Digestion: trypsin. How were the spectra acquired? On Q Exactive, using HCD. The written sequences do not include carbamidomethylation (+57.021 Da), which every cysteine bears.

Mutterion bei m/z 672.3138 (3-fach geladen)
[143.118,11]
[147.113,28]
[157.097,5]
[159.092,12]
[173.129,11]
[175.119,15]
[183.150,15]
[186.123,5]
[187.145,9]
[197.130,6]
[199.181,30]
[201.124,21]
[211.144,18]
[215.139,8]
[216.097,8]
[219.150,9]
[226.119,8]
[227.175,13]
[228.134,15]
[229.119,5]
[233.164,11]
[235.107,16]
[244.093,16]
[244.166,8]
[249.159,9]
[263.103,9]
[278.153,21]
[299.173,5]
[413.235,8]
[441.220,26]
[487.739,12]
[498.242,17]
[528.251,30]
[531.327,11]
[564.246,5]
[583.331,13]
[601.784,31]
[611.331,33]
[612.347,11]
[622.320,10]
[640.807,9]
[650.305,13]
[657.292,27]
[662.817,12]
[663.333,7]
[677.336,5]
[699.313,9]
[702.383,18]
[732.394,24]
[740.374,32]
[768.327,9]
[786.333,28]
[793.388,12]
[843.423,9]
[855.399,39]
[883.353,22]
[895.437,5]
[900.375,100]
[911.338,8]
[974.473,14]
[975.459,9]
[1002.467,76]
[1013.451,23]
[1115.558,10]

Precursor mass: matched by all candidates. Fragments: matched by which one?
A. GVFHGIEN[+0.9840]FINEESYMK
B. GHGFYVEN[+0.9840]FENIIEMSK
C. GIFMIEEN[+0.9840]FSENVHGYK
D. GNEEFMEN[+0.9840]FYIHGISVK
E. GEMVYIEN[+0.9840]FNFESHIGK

Choice A (GVFHGIEN[+0.9840]FINEESYMK).

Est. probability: 99%
Assigned peaks: 147.113 -> y1, 157.097 -> b2, 216.097 -> int(NE-CO), 228.134 -> int(IN), 235.107 -> int(N[+0.9840]F-CO), 244.093 -> int(NE), 263.103 -> int(N[+0.9840]F), 278.153 -> y2, 441.220 -> b4, 498.242 -> b5, 528.251 -> y4, 583.331 -> a6, 611.331 -> b6, 657.292 -> y5, 740.374 -> b7, 768.327 -> y6-H2O, 786.333 -> y6, 855.399 -> b8, 883.353 -> y7-NH3, 900.375 -> y7, 974.473 -> a9, 1002.467 -> b9, 1115.558 -> b10